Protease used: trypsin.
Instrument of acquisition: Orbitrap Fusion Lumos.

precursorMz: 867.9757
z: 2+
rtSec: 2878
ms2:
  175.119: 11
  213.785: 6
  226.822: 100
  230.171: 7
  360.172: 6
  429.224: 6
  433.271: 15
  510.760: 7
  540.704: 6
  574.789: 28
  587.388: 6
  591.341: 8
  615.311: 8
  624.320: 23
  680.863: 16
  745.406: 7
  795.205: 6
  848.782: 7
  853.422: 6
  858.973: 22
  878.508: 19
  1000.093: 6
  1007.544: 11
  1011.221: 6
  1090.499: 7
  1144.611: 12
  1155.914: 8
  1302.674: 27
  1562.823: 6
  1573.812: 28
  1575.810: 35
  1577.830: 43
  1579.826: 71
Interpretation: (tmtpro)-QGTHEYQVLVTR
Certainty: 99%
Matched intensity: 37%; Cleavages seen: 9 of 11; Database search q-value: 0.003; Precursor neutral mass: 1733.937 Da; Order taken from the database: G2-T3, V10-T11
Identified fragments:
y1: 175.119
y5: 587.388
y7: 878.508
y8: 1007.544
y9: 1144.611
y11: 1302.674
b1: 433.271
b3: 591.341
b6^2+: 510.760
b7^2+: 574.789
b8^2+: 624.320
b9^2+: 680.863
b8-H2O^2+: 615.311
precursor-H2O^2+: 858.973